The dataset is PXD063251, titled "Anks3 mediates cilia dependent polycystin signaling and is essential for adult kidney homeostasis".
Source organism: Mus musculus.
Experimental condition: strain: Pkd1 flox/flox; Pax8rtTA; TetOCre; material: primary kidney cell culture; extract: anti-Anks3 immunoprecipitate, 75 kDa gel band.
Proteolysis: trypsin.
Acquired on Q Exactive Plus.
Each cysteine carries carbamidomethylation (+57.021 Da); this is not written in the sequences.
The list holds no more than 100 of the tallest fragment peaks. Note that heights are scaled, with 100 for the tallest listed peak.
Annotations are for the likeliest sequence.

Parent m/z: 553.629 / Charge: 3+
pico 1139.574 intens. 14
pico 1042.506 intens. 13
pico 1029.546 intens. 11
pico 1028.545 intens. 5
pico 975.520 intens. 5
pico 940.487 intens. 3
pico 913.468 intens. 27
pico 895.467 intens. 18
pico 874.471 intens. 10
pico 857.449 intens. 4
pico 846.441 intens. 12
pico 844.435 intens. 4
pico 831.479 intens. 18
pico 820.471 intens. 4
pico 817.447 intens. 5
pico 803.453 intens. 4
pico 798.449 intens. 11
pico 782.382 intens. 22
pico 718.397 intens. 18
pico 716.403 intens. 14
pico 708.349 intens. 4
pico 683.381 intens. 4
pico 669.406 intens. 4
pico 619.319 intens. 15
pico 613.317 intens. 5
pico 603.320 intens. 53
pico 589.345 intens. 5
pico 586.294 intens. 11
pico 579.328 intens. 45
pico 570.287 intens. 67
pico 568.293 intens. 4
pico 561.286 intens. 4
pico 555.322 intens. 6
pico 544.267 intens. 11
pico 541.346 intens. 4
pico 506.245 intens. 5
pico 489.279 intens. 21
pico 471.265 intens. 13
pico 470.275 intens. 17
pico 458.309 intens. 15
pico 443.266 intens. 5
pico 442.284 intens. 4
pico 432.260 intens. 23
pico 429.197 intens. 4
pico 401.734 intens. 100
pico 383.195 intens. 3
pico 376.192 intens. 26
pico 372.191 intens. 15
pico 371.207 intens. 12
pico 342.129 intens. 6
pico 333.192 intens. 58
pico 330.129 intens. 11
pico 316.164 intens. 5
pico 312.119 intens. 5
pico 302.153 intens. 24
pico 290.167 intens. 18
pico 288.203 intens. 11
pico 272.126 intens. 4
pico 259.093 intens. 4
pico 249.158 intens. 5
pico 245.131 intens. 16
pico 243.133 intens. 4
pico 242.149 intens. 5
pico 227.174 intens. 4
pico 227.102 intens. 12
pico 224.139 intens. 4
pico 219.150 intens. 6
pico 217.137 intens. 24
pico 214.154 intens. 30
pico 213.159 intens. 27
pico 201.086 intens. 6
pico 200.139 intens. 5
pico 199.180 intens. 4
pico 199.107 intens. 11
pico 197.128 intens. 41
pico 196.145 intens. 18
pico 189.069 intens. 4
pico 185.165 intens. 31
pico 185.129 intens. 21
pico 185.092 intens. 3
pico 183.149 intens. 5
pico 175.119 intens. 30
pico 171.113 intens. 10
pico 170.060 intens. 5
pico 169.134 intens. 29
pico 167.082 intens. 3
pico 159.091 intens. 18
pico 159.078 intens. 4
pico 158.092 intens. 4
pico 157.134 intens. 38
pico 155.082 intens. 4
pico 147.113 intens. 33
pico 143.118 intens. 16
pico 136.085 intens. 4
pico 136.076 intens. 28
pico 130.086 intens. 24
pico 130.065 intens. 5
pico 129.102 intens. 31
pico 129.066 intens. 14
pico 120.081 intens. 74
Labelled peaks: 175.119 -> y1, 376.192 -> y3, 489.279 -> y4, 603.320 -> y5, 716.403 -> y6, 817.447 -> y7, 874.471 -> y8, 975.520 -> y9, 185.129 -> b2, 613.317 -> b6, 158.092 -> y1-NH3, 471.265 -> y4-H2O, 586.294 -> y5-NH3, 857.449 -> y8-NH3, 1028.545 -> y10-H2O, 157.134 -> a2
Candidates, best first: {"ALEEAVATGTLNLSNR": "99%"}
Modified residues: none
Elemental formula: C69H119N21O26
Calculated monoisotopic mass: 1657.8635 Da
Explained intensity: 17%
Bond coverage: 10 of 15
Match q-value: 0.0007
Stretches of unproven order: A1-L2, E3-V6, S14-N15